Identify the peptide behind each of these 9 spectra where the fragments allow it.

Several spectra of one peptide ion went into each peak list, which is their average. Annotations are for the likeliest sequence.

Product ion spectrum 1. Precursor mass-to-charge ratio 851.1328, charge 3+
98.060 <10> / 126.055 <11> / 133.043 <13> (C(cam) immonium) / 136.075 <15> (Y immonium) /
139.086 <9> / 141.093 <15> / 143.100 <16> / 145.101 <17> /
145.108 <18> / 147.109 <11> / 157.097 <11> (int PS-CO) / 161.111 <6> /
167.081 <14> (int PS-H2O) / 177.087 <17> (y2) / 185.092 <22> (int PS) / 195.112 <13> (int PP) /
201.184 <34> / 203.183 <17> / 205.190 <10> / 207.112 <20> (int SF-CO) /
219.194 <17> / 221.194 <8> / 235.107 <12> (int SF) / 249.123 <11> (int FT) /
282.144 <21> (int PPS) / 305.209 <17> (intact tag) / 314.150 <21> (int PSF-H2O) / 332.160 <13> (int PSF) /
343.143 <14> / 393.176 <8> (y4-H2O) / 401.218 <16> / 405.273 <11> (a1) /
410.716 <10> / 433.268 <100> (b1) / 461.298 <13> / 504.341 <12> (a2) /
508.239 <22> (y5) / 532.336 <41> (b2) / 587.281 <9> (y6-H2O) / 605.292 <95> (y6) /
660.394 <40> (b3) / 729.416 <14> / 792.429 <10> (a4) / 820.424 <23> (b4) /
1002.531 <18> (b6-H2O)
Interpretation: [iTRAQ8plex]-QVQC[Carbamidomethyl]ISFIAYK[iTRAQ8plex]PPSFTG 0.90
Modified residues: an iTRAQ 8-plex tag on the N-terminus, carbamidomethylation on C4 and an iTRAQ 8-plex tag on K11
Taxon: Arabidopsis thaliana

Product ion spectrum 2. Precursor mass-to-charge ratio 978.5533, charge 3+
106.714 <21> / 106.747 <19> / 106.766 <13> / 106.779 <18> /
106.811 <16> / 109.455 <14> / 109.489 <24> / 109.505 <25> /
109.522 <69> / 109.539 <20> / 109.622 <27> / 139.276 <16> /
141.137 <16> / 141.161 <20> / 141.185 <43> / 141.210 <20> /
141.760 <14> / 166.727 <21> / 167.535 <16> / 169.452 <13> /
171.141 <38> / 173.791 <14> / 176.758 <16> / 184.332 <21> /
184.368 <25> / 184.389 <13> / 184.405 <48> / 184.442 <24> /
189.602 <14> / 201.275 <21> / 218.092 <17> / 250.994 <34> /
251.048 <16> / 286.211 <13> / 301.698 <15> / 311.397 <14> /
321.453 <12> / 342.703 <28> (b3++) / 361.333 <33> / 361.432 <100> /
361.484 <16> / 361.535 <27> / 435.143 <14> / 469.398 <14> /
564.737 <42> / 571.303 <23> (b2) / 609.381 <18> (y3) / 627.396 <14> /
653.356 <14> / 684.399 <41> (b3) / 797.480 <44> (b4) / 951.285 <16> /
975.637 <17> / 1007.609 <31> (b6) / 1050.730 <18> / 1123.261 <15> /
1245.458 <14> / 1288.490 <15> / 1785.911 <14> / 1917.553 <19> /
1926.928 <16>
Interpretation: [iTRAQ8plex]-HELLPLVPLFC[Carbamidomethyl]QSLLEMGTK[iTRAQ8plex] 0.90
Modified residues: an iTRAQ 8-plex tag on the N-terminus, carbamidomethylation on C11 and an iTRAQ 8-plex tag on K20
Taxon: Arabidopsis thaliana

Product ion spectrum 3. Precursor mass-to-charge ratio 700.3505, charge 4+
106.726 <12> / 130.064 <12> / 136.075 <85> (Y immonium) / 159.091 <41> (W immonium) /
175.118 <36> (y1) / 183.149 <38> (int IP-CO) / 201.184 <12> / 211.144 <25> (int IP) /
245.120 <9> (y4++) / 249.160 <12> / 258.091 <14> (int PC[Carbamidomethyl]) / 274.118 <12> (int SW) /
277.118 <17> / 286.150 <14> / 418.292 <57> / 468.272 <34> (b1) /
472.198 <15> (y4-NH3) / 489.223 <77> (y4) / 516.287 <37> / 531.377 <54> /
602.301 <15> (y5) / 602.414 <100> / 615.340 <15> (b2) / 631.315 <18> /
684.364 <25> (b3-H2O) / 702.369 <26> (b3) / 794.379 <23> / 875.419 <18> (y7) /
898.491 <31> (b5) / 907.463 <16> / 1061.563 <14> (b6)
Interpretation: [iTRAQ8plex]-YFSPVYLFDEGSTISWIPC[Carbamidomethyl]GR 0.90
Modified residues: an iTRAQ 8-plex tag on the N-terminus and carbamidomethylation on C19
Taxon: Arabidopsis thaliana

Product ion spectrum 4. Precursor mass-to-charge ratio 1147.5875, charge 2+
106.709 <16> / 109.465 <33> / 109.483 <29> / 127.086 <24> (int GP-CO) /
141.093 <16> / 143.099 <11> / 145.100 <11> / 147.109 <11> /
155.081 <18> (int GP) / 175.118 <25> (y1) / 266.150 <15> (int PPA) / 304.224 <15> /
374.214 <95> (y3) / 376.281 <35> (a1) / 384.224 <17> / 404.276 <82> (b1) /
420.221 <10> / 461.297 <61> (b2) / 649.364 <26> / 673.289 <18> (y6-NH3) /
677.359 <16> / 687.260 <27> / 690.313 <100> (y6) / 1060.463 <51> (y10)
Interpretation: [iTRAQ8plex]-VGPPPAPSGGLPGTDNSDQAR 0.90
Modified residues: an iTRAQ 8-plex tag on the N-terminus

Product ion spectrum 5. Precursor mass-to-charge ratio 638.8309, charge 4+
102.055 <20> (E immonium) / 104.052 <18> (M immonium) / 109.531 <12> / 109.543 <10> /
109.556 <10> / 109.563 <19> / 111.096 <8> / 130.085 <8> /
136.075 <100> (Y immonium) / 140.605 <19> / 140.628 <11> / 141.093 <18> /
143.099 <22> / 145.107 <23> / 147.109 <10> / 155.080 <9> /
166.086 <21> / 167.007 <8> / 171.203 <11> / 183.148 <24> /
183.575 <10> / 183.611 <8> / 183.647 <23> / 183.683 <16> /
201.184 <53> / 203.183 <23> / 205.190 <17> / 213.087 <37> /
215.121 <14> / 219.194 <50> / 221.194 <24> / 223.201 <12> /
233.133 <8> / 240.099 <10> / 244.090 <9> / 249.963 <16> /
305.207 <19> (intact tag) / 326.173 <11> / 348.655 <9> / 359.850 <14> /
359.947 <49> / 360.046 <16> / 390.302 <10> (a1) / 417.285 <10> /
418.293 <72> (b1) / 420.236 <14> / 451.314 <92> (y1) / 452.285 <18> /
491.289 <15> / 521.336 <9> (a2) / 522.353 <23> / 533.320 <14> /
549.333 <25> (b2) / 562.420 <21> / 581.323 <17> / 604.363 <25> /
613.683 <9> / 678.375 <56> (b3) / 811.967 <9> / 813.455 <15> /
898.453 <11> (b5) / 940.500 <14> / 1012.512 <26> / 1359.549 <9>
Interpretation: [iTRAQ8plex]-LMEYGNM[Oxidation]LVMEQENVK[iTRAQ8plex] 0.50; or [iTRAQ8plex]-LMEYGNMLVM[Oxidation]EQENVK[iTRAQ8plex] 0.40
Taxon: Arabidopsis thaliana

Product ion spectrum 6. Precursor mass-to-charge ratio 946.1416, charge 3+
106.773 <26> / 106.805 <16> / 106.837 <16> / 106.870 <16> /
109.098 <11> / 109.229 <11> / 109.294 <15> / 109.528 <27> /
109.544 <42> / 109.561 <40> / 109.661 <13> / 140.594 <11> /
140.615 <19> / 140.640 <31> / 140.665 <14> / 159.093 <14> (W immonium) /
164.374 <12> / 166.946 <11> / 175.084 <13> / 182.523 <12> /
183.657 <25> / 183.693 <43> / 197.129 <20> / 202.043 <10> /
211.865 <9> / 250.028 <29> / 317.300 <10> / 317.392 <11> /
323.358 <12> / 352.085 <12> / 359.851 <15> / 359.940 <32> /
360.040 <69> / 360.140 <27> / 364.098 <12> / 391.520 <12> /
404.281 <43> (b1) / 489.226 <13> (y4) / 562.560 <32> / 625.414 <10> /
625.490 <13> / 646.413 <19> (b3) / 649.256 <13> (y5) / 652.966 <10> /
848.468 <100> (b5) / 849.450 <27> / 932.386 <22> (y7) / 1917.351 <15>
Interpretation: [iTRAQ8plex]-VLESDVPVLVEFW[Oxidation]APWC[Carbamidomethyl]GPC[Carbamidomethyl]R 0.85; or anything else 0.15
Modified residues: an iTRAQ 8-plex tag on the N-terminus, oxidation on W13, carbamidomethylation on C17 and carbamidomethylation on C20
Taxon: Arabidopsis thaliana

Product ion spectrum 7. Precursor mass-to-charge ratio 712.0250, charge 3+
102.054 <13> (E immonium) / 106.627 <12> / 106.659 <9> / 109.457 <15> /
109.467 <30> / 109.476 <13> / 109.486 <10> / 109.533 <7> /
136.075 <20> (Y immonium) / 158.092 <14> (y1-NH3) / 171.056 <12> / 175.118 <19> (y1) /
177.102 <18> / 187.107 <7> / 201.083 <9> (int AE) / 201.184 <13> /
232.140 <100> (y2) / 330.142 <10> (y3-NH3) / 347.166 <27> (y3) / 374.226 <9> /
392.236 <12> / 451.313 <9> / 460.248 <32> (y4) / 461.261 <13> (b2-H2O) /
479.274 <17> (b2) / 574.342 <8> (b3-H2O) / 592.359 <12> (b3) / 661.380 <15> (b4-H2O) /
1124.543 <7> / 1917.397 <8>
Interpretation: [iTRAQ8plex]-SSLSAEGFDVVYDIN[Deamidated]GR 0.90
Modified residues: an iTRAQ 8-plex tag on the N-terminus and deamidation on N15
Taxon: Arabidopsis thaliana

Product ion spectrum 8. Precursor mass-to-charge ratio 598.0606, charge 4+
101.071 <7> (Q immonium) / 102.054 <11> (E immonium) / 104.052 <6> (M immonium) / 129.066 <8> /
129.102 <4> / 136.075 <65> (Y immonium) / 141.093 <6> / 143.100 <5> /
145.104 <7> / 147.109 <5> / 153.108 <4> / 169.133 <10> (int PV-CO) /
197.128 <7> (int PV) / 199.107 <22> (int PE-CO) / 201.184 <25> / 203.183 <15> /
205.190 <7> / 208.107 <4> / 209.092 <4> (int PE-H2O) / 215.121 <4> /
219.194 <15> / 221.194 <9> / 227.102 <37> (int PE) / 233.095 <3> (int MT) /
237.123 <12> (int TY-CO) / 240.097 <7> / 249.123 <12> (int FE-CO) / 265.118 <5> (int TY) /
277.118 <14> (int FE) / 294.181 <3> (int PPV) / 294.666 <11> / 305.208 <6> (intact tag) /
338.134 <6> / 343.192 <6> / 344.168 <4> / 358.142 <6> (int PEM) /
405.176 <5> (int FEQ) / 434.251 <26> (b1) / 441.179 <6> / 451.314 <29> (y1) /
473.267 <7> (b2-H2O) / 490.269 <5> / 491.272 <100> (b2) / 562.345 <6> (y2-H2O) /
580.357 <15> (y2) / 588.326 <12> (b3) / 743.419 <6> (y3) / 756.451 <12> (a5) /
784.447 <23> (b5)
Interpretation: [iTRAQ8plex]-EGPPVFEQPEMTYEK[iTRAQ8plex] 0.99
Modified residues: an iTRAQ 8-plex tag on the N-terminus and an iTRAQ 8-plex tag on K15
Taxon: Arabidopsis thaliana

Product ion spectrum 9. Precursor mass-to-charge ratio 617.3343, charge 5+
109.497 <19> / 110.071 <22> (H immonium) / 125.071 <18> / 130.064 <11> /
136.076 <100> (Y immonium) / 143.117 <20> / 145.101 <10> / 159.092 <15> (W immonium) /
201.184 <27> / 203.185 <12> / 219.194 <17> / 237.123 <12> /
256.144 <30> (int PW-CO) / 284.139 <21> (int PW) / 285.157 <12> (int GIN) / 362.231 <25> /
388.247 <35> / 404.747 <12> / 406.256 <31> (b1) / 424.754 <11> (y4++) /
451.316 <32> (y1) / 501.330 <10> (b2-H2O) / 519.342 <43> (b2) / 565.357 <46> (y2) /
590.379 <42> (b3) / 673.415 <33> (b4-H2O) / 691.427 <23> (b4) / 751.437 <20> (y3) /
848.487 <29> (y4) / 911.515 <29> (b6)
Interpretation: [iTRAQ8plex]-TLATYGINAVC[Carbamidomethyl]THLGC[Carbamidomethyl]VVPWNK[iTRAQ8plex] 0.90
Modified residues: an iTRAQ 8-plex tag on the N-terminus, carbamidomethylation on C11, carbamidomethylation on C16 and an iTRAQ 8-plex tag on K22
Taxon: Arabidopsis thaliana

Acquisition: Organism(s): Arabidopsis thaliana. Precursor fragmentation: HCD.